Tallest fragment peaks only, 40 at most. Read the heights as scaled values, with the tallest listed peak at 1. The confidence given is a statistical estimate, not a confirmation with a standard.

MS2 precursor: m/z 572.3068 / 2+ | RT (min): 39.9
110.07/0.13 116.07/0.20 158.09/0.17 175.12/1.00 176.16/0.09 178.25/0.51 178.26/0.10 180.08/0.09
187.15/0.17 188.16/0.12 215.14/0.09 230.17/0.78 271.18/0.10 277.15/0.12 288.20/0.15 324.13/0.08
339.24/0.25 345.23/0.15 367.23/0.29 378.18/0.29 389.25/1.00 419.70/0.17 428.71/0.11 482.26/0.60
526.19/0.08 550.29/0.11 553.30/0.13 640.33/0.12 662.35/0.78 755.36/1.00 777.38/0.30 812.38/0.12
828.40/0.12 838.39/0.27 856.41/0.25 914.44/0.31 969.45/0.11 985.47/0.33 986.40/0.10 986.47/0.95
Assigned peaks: y1+ +R = 175.12 | y2+ +I = 288.20 | y3+ +T = 389.25 | y6+ +ASD = 662.35 | y7+ +D = 777.38 | b1+ +[TMT6plex]-H = 367.23 | b2+ +D = 482.26 | b3+ +A = 553.30 | b4+ +S = 640.33 | b5+ +D = 755.36 | b5++ = 378.18 | b6+ +T = 856.41 | b6++ = 428.71 | y1-NH3+ = 158.09 | y2-NH3+ = 271.18 | b6-H2O+ = 838.39 | b6-H2O++ = 419.70 | a1+ = 339.24 | a6+ = 828.40 | int. TI-CO = 187.15 | int. TI = 215.14 | Imm-H = 110.07 | cleaved tag = 230.17
Peptide candidates:
- [TMT6plex]-HDASDTIR [99%]
Formula: C44[13C]4H79N14[15N]O17 | Calculated mass: 1142.5883 Da | Share of listed intensity explained: 70% | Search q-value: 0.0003 | Protein: Alkyl hydroperoxide reductase C (Dhaf_0476, B8FTZ4) | Protein positions: 83-90 | Specificity: one end was not made by the enzyme

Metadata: Biological source: Desulfitobacterium hafniense DCB-2. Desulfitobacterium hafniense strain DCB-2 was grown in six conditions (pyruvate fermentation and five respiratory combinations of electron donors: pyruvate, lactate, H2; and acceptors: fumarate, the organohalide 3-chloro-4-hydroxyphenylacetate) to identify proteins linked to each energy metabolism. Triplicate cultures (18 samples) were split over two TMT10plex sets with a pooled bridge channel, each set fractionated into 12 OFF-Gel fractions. Recorded for this sample: strain: DCB-2; material: cells; extract: OFF-Gel peptide fraction; fraction: 04. The proteins underwent trypsin digestion. Instrument: Orbitrap Fusion Lumos; fragmentation: HCD.